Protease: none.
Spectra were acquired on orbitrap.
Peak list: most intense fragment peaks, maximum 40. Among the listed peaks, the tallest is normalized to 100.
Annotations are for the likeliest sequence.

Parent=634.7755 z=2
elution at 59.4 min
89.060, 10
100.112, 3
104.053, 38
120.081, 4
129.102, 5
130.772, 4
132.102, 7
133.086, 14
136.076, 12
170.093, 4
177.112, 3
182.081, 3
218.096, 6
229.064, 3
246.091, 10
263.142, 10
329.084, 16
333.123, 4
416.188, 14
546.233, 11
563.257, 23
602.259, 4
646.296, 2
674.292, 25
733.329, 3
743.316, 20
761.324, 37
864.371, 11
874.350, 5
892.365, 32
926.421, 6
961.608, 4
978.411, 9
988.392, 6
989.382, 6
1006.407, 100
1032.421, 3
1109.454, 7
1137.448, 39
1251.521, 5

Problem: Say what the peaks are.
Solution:
imm M	104.053
y1	132.102
int. MN-CO	218.096
int. MN	246.091
y2	263.142
int. SMN	333.123
b4	546.233
a5	646.296
b5	674.292
a6	733.329
b6-H2O	743.316
b6	761.324
a7	864.371
b7-H2O	874.350
b7	892.365
a8	978.411
b8-H2O	988.392
b8-NH3	989.382
b8	1006.407
a9	1109.454
b9	1137.448

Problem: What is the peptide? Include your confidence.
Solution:
  REMEQSMNML - very high, 99%

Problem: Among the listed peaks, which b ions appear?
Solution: b4, b5, b6, b7, b8 and b9.

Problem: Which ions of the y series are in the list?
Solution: y1 and y2.

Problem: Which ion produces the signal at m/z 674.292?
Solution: m/z 674.292 represents b5, namely the first 5 residues (REMEQ), charge 1+.

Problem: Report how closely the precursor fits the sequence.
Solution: Compared with the calculated m/z (634.7752), the error amounts to +0.4 ppm.